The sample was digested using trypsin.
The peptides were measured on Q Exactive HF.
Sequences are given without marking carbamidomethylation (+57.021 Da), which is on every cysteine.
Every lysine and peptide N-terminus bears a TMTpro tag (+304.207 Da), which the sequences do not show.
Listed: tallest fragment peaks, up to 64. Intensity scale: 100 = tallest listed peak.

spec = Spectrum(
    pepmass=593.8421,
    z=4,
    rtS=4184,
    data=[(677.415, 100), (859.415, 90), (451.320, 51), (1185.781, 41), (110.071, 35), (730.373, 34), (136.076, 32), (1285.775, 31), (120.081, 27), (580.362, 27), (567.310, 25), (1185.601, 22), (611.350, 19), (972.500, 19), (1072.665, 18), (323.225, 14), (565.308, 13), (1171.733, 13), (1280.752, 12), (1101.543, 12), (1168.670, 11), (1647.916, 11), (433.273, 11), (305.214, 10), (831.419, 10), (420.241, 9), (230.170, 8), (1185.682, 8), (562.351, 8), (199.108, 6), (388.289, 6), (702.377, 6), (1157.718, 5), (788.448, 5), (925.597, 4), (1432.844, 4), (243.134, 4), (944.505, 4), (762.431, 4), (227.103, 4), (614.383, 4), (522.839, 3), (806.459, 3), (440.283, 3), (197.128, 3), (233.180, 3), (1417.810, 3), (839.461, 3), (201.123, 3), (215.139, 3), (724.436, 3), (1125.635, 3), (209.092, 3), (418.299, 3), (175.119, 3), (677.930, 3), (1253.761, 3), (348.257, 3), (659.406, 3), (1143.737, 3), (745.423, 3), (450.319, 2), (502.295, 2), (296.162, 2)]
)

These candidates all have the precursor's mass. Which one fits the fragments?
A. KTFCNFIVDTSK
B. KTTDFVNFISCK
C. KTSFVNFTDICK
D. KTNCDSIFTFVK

Chosen: C (KTSFVNFTDICK). The number of matched b and y ions is 1 for A, 2 for B, 9 for C and 1 for D.

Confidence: secure, 99%
Annotated peaks: 120.081 Imm-F | 305.214 intact tag | 451.320 y1 | 611.350 y2 | 724.436 y3 | 839.461 y4 | 925.597 b3 | 1072.665 b4 | 1143.737 a5 | 1171.733 b5 | 1285.775 b6 | 1432.844 b7